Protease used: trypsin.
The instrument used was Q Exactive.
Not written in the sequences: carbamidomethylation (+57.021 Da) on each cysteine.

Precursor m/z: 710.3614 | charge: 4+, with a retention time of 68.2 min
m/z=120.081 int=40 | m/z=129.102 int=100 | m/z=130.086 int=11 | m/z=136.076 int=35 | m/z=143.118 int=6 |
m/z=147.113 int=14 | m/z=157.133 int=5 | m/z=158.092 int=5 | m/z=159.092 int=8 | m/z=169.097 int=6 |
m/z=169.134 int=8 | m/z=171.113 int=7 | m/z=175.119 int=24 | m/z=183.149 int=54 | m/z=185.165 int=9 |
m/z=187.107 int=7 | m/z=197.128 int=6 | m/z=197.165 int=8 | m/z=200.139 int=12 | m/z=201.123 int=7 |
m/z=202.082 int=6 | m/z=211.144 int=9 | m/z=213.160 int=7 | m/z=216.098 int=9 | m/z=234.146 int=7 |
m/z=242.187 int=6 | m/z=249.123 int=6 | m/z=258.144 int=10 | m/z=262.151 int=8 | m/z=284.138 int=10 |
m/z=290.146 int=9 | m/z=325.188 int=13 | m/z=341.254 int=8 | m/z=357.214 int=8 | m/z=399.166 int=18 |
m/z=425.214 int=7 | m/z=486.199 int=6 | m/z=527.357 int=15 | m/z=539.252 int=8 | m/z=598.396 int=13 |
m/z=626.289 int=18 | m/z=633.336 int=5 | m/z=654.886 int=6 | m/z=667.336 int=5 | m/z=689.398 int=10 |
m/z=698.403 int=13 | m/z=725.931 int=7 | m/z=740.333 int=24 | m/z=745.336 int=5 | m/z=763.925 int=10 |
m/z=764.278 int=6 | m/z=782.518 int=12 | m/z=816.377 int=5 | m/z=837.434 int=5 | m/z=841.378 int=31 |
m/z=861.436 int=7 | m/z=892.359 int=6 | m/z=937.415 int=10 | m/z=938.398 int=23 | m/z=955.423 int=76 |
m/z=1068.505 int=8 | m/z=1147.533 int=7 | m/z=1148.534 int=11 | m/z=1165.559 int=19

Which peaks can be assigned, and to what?
- y8, 955.423
- int(PL-CO), 183.149
- Y immonium, 136.076
- y7, 841.378
- y6, 740.333
- y1, 175.119
- y8-NH3, 938.398
- y10, 1165.559
- y5, 626.289
- int(PWD), 399.166
- b5, 527.357
- b6, 598.396
- int(PLN), 325.188
- b13^2+, 698.403
- int(AK), 200.139
- b8, 782.518
- y10-NH3, 1148.534
- y8-H2O, 937.415
- int(SVA), 258.144
- b13-H2O^2+, 689.398
- int(PW), 284.138
- b14^2+, 763.925
- int(PL), 211.144
- int(NT), 216.098
- int(IV-CO), 185.165
- y2, 262.151
- b3, 341.254
- int(VSVA), 357.214
- W immonium, 159.092
- y9, 1068.505
- y4, 539.252
- y3, 425.214
- int(IV), 213.160
- int(VS), 187.107
- int(VA), 171.113
- int(PWDS), 486.199
- int(VA-CO), 143.118
- int(NS), 202.082
- b2, 242.187
- int(PWDSMM(ox)), 764.278
- b12^2+, 654.886
- int(VS-H2O), 169.097
- b15^2+, 837.434
- y1-NH3, 158.092

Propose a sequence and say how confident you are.
- KIVSVAIAKPWDSMM(ox)PLNTNSNYSR: good, 90%
- KIVSVAIAKPWDSM(ox)MPLNTNSNYSR: speculative, 10%
Positional isomers that this scan does not fully resolve.

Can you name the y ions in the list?
y1, y2, y3, y4, y5, y6, y7, y8, y9 and y10.

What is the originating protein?
Oligopeptide/dipeptide ABC transporter, peptide-binding protein (TDE_1273, Q73N82), residues 38 to 62.